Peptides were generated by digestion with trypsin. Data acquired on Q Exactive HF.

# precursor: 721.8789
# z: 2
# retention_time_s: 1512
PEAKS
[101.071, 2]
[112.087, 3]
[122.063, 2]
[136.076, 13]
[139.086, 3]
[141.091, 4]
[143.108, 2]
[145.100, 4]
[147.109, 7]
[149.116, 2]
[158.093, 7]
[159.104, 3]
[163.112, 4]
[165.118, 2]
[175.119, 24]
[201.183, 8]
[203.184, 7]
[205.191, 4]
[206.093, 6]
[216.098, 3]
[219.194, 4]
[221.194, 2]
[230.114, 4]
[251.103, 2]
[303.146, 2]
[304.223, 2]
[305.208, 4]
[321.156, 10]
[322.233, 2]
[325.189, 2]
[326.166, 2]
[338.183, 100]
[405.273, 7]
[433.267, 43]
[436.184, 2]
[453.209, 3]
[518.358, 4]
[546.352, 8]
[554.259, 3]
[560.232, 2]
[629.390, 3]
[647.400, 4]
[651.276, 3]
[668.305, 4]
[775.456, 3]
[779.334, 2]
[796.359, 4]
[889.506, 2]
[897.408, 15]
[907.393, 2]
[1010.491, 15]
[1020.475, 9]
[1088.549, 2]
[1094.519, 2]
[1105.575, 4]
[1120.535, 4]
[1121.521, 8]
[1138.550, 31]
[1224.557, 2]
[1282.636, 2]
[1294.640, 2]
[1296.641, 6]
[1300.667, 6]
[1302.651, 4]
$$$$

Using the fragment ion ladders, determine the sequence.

The precursor has m/z 721.8789 and charge 2+, which gives a neutral mass of 1441.743 Da.

Start at 19.018 (water plus a proton) and follow the y series from the C-terminus:
y1 175.119: +156.101 = R
y2 338.183: +163.064 = Y
y3 453.209: +115.026 = D
y4 554.259: +101.050 = T
y5 668.305: +114.046 = N
y6 796.359: +128.054 = Q
y7 897.408: +101.049 = T
y8 1010.491: +113.083 = L/I
From the final y ion to the full peptide (MH+): 432.26 = Q with the terminal +304.21

The b-ion series, read from the N-terminus, with a start of 1.007 (one proton):
b1 433.267: +432.260 = Q with the terminal +304.21
b2 546.352: +113.085 = L/I
b3 647.400: +101.048 = T
b4 775.456: +128.056 = Q
b5 889.506: +114.050 = N
b7 1105.575: +216.069 = maybe D + T, or E + S; order not shown
How far from the last b ion to MH+ minus water? 319.16 = maybe R + Y; order not shown

The peptide [+304.2054]-QITQNTDYR is the match, with a theoretical mass of 1441.747 Da. Telling L from I takes more than these masses.

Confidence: very strong
Marked peaks: 338.18 is y2+, 433.27 is b1+, 175.12 is y1+, 897.41 is y7+, 1010.49 is y8+, 136.08 is Imm-Y, 321.16 is y2-NH3+, 546.35 is b2+, 158.09 is y1-NH3+, 405.27 is a1+, 230.11 is int TQ, 1105.58 is b7+, 796.36 is y6+, 518.36 is a2+, 668.31 is y5+, 647.40 is b3+, 112.09 is Imm-R-NH3, 651.28 is y5-NH3+, 775.46 is b4+, 629.39 is b3-H2O+, 216.10 is int NT, 554.26 is y4+, 453.21 is y3+, 779.33 is y6-NH3+, 101.07 is Imm-Q, 889.51 is b5+, 436.18 is y3-NH3+, 1088.55 is b7-NH3+